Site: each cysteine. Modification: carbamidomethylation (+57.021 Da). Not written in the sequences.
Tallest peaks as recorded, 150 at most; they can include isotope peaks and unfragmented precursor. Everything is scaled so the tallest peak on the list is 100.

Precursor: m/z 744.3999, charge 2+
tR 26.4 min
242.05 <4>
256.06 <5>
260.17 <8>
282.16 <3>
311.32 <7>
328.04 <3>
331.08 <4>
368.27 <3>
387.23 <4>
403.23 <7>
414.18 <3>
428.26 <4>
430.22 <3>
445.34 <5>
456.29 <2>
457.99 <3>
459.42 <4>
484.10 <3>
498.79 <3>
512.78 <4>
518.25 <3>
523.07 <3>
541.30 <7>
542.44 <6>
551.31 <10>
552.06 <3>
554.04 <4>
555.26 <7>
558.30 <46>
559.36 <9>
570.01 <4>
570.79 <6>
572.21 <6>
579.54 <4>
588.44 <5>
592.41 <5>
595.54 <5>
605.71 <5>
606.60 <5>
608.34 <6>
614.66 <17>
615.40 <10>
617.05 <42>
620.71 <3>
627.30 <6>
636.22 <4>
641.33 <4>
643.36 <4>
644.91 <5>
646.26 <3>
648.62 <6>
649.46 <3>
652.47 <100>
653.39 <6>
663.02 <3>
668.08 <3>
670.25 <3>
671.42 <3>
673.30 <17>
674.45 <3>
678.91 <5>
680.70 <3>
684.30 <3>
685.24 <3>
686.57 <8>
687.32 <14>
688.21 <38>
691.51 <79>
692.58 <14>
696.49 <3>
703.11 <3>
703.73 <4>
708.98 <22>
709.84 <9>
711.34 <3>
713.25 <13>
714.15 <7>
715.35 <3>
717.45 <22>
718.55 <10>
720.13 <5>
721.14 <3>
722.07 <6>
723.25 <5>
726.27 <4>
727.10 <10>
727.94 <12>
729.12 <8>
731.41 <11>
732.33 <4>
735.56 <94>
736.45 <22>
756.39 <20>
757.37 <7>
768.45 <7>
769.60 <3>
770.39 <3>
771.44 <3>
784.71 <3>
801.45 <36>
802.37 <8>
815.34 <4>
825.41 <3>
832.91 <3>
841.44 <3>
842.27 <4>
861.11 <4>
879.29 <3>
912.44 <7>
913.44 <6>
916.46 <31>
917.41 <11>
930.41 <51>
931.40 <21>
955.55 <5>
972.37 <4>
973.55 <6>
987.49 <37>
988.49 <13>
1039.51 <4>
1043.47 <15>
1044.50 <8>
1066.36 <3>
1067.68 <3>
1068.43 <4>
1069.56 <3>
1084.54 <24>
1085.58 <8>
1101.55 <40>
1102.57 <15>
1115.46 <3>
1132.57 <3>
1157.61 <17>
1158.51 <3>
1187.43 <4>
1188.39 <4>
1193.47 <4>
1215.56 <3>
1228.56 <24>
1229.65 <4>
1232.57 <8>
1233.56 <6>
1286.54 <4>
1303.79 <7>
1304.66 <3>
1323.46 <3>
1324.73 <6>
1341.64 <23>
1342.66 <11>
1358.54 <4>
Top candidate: LAAMNADKDLNALK - confident, 99%
Share of listed intensity explained: 56%
Bonds covered: 13 of 13
Stretches of unproven order: none
Assignments: 652.47 [y_12++], 735.56 [p-H2O++], 930.41 [b_9+], 558.30 [y_5+], 617.05 [y_11++], 1101.55 [y_10+], 688.21 [y_13++], 987.49 [y_9+], 801.45 [y_7+], 916.46 [y_8+], 1084.54 [y_10-NH3+], 1228.56 [b_12+], 1341.64 [b_13+], 931.40 [b_9+ M+1], 673.30 [y_6+], 1157.61 [b_11+], 1043.47 [b_10+], 1102.57 [y_10+ M+1], 687.32 [b_7+], 988.49 [y_9+ M+1], 917.41 [y_8+ M+1], 1342.66 [b_13+ M+1], 551.31 [y_10++], 559.36 [y_5+ M+1], 1085.58 [y_10-NH3+ M+1], 1232.57 [y_11+], 260.17 [y_2+], 802.37 [y_7+ M+1], 1044.50 [b_10+ M+1], 555.26 [b_6-NH3+], 541.30 [y_5-NH3+], 912.44 [b_9-H2O+], 1233.56 [y_11+ M+1], 572.21 [b_6+], 256.06 [b_3+], 387.23 [b_4+], 1229.65 [b_12+ M+1], 815.34 [b_8+], 670.25 [b_7-NH3+], 674.45 [y_6+ M+1], 484.10 [b_5-NH3+], 1215.56 [y_11-NH3+], 1158.51 [b_11+ M+1]

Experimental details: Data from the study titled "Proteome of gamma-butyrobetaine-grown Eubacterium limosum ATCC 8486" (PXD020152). Derived from Eubacterium limosum. Recorded for this sample: strain: ATCC 8486; genome: CP019962.1; material: cells; treatment: gamma-butyrobetaine as growth substrate; dose: 50 mM; medium: defined anaerobic low salt medium. The digesting enzyme was trypsin. Data acquired on Orbitrap Fusion. Fragment m/z values are accurate only to about 0.5.